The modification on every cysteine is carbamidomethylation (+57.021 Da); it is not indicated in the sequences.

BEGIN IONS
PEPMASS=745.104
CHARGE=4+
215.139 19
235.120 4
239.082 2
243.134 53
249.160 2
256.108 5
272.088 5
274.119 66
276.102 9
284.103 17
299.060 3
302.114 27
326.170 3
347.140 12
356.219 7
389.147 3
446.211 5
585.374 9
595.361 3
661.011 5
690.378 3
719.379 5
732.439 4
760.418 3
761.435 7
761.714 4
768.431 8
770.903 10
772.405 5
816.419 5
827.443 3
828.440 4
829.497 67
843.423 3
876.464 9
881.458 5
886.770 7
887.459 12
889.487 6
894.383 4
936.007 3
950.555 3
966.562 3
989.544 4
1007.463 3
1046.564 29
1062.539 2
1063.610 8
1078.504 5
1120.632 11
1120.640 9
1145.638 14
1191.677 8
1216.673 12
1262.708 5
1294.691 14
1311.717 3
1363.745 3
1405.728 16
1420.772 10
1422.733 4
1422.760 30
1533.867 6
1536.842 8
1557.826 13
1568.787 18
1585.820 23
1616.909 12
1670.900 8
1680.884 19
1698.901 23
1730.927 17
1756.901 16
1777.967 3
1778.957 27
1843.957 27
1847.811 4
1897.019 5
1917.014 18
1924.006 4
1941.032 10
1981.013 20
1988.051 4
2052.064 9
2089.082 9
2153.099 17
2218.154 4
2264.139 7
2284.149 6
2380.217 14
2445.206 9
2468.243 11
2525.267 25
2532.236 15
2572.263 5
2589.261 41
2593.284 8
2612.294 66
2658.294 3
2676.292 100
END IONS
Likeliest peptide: DWSGSYETAHYM(ox)LGTAAGPHPFPTIVR (confidence 99%)
Modifications: oxidation on M12
Theoretical neutral mass: 2976.3865 Da
Matched intensity: 54%
Cleavages seen: 20 of 26
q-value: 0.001
Observed mass: 2976.387 Da
Peak annotations: 2676.292 y25, 829.497 y7, 274.119 a2, 2612.294 y25-CH4SO, 2589.261 y24, 302.114 b2, 1843.957 y17, 2525.267 y24-CH4SO, 1981.013 y18, 1680.884 y16, 215.139 internal TI, 1917.014 y18-CH4SO, 2153.099 y20, 284.103 b2-H2O, 2532.236 y23, 1120.632 y10, 2468.243 y23-CH4SO, 1420.772 y14, 585.374 y5, 2052.064 y19, 2445.206 y22, 1191.677 y11, 1063.610 y9, 2264.139 y21-H2O, 1533.867 y15, 661.011 y18+++, 1262.708 y12, 2572.263 y24-NH3, 235.120 internal PH, 732.439 y6, 2218.154 y21-CH4SO, 1988.051 y19-CH4SO, 966.562 y8, 1363.745 y13, 389.147 b3, 2658.294 y25-H2O

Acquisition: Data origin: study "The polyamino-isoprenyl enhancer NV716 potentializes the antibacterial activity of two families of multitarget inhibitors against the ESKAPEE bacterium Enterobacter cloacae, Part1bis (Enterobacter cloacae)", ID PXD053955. Organism: Enterobacter cloacae. Recorded for this sample: strain: ATCC 23355; material: cell lysate; extract: streptavidin enrichment of click-labelled proteins. The protease here was trypsin. Mass spectrometer used: Q Exactive Plus. The peak lists were processed by MaxQuant, which moves fragments of known charge to their 1+ m/z.